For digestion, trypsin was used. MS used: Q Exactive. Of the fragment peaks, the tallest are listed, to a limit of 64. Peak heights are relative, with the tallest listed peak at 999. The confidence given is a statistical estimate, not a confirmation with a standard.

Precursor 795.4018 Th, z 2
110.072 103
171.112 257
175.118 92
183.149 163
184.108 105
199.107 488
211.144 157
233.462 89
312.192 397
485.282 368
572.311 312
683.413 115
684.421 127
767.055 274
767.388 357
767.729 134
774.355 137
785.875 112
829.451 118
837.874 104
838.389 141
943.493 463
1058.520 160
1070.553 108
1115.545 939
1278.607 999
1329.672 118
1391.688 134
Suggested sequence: TPIYGDNGSISPGGVR (prob. 0.99)
Mods: none
Monoisotopic mass: 1588.7845 Da
Precursor neutral mass: 1588.789 Da
Fragment assignments: 175.118 y1, 485.282 y5, 572.311 y6, 829.451 y9, 943.493 y10, 1058.520 y11, 1115.545 y12, 1278.607 y13, 1391.688 y14, 199.107 b2, 312.192 b3, 171.112 a2, 183.149 int(PI-CO), 211.144 int(PI)